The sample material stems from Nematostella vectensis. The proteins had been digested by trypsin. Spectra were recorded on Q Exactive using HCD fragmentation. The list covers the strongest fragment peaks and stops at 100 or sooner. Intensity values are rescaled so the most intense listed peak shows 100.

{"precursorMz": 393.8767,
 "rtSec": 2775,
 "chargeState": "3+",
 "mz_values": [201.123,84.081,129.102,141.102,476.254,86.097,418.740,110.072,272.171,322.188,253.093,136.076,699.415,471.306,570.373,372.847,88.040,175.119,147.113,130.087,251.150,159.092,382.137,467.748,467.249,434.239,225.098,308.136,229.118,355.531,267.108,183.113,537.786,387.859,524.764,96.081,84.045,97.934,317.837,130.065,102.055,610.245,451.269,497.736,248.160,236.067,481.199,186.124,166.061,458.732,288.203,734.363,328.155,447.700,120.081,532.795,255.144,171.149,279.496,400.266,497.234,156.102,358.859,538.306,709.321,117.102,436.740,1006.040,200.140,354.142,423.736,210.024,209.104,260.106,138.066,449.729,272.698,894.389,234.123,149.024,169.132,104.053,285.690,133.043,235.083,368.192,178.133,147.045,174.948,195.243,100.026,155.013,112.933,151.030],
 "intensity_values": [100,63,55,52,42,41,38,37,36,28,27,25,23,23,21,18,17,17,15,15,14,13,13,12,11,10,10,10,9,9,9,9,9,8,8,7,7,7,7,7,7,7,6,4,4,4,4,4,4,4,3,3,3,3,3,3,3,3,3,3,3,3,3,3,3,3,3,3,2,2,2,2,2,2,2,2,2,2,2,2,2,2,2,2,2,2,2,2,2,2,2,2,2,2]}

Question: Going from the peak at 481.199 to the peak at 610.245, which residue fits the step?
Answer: A difference of 129.046 is observed; it matches glutamate (E), residue mass 129.043.

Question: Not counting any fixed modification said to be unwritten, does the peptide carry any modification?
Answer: No, none.

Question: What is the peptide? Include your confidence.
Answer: DLDHEVAKPR
Match confidence: secure, 99%

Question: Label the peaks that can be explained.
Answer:
ion	m/z
imm. E-H2O	84.045
imm. K-NH3	84.081
imm. L/I	86.097
a1	88.040
imm. E	102.055
imm. H	110.072
y1	175.119
int AK	200.140
a2	201.123
int DH-CO	225.098
b2	229.118
int DH	253.093
y2-NH3	255.144
int HE	267.108
y2	272.171
y7 3+	279.496
y5 2+	285.690
y8 3+	317.837
y9 3+	355.531
int DHE	382.137
y3	400.266
y7 2+	418.740
y8-H2O 2+	467.249
y8-H2O 2+ isotope	467.748
y4	471.306
y8 2+	476.254
b4	481.199
y9 2+	532.795
y5	570.373
b5	610.245
y6	699.415
b6	709.321